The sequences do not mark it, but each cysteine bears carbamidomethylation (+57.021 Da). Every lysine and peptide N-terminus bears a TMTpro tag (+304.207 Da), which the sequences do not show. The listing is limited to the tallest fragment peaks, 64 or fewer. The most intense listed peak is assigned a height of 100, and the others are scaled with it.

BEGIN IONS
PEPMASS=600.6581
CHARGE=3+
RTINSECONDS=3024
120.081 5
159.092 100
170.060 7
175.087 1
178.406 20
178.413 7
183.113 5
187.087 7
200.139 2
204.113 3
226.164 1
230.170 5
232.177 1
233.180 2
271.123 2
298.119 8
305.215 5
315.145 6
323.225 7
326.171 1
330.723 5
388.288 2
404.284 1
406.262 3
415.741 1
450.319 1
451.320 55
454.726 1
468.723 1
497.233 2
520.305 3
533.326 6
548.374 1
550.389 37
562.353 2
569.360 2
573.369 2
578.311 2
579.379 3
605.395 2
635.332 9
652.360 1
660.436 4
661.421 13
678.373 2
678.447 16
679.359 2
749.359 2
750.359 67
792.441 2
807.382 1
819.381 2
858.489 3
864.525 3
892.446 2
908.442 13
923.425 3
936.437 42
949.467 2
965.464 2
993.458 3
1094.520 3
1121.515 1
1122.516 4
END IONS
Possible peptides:
1. TNDDWWQVK, near certain
Modifications: only the fixed ones
Elemental formula: C70[13C]14H124N16[15N]4O23
Calculated monoisotopic mass: 1798.9499 Da
Mass error: +1.4 ppm
Precursor neutral mass: 1798.952 Da
Order not shown by the fragments: none
Ions assigned: 159.092 = imm(W), 750.359 = b4, 451.320 = y1, 936.437 = b5, 550.389 = y2, 678.447 = y3, 661.421 = y3-NH3, 908.442 = a5, 635.332 = b3, 315.145 = int(WQ), 305.215 = whole tag, 660.436 = y3-H2O, 1122.516 = b6, 406.262 = b1, 520.305 = b2, 864.525 = y4, 1094.520 = a6, 226.164 = y1++

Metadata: The sample material stems from Homo sapiens. Sample conditions: strain: HCT116; material: cell lysate; extract: soluble fraction after 48-58 °C heat gradient; multiplexed treatments: water control, O-acetyl-ADP-ribose, ADP-ribose, nicotinamide, NAD, AMP (1 mM each). Digestion of the proteins employed trypsin. Recorded with HCD fragmentation (instrument: Orbitrap Fusion Lumos).